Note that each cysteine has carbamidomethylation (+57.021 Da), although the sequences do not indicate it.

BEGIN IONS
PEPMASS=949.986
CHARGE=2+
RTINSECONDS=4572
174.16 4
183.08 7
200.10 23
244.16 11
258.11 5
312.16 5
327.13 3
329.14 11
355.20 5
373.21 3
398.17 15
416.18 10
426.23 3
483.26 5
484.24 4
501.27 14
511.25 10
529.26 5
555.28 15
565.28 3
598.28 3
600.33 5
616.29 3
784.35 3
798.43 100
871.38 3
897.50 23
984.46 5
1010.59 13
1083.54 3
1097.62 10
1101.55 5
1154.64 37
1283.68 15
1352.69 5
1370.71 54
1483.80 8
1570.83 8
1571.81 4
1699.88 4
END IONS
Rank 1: AQESISEGSLVPTVQEPK [very strong]
Modified residues: none | Calculated monoisotopic mass: 1897.9633 Da | Share of listed intensity explained: 95% | Cleavages seen: 14 of 17 | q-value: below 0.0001 | Measured neutral mass: 1897.957 Da | Order not fixed by the main ion series: A1-Q2, P12-T13, P17-K18
Fragment ions:
244.16	y2
373.21	y3
501.27	y4
600.33	y5
798.43	y7
897.50	y8
1010.59	y9
1097.62	y10
1154.64	y11
1283.68	y12
1370.71	y13
1483.80	y14
1570.83	y15
1699.88	y16
200.10	b2
329.14	b3
416.18	b4
529.26	b5
616.29	b6
1101.55	b11
355.20	y3-H2O
483.26	y4-H2O
484.24	y4-NH3
183.08	b2-NH3
398.17	b4-H2O
511.25	b5-H2O
598.28	b6-H2O
784.35	b8-H2O
871.38	b9-H2O
984.46	b10-H2O
1083.54	b11-H2O
258.11	int QE
426.23	int PTVQ
555.28	int PTVQE

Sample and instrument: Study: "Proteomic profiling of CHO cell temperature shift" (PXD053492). organism=Cricetulus griseus. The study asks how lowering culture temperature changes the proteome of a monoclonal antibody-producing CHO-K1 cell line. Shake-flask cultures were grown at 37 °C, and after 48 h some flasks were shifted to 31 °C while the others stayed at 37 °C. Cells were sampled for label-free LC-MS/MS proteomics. Experimental condition: strain: CHO-K1 (monoclonal antibody producing); material: cells; medium: SFM-II; treatment: 37 °C (no shift). For digestion, trypsin was used. Fragment spectra were generated by HCD and measured on Orbitrap Eclipse.